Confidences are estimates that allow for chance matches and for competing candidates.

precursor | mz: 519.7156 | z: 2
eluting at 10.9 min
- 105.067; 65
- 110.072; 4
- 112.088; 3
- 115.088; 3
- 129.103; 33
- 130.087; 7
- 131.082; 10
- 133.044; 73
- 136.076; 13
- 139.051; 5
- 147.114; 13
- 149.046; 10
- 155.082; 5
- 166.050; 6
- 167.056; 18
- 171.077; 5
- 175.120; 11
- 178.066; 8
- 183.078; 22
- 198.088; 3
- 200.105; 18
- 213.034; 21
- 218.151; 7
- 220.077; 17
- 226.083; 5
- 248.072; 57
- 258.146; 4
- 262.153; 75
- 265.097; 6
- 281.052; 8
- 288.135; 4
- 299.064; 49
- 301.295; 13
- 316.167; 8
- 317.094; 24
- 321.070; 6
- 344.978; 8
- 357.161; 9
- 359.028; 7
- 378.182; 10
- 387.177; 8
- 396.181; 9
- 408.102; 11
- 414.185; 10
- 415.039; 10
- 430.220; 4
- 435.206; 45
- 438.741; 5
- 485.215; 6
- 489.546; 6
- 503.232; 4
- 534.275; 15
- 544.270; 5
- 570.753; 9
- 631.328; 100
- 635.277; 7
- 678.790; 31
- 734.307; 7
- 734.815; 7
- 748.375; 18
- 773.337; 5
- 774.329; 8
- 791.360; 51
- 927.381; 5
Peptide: SC[+57.0215]C[+57.0215]PVGC[+57.0215]AK (confident)
Mods: carbamidomethylation on C2, carbamidomethylation on C3 and carbamidomethylation on C7 | Chemical formula: C39H67N13O14S3 | Monoisotopic mass: 1037.4093 Da | Precursor mass error: +7.1 ppm | Intensity explained: 45% | Backbone bonds with an ion: 7 of 8 | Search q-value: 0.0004 | Specificity: one end was not made by the enzyme
Fragment matches:
m/z 631.328: y6
m/z 133.044: C(cam) immonium
m/z 248.072: b2
m/z 791.360: y7
m/z 435.206: y4
m/z 129.103: y1-H2O
m/z 220.077: a2
m/z 534.275: y5
m/z 147.114: y1
m/z 408.102: b3
m/z 414.185: internal C[+57.0215]PVG
m/z 378.182: y3
m/z 396.181: y7 2+
m/z 357.161: internal C[+57.0215]PV
m/z 316.167: y6 2+
m/z 774.329: y7-NH3
m/z 130.087: y1-NH3
m/z 218.151: y2

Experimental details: This one is from Homo sapiens. Conditions of this sample: material: explant culture medium; clinical group: normal (Collins grade 0-1); treatment: mechanical injury + TNF-alpha/IL-6/sIL-6R; dose: 60% strain impact; 25 ng/mL TNF-alpha + 50 ng/mL IL-6 + 250 ng/mL sIL-6R; time: pooled medium days 3-21; medium: low-glucose phenol red-free DMEM. The digest was prepared with trypsin. Mass spectrometer: Q Exactive HF-X. Fragmentation method: HCD.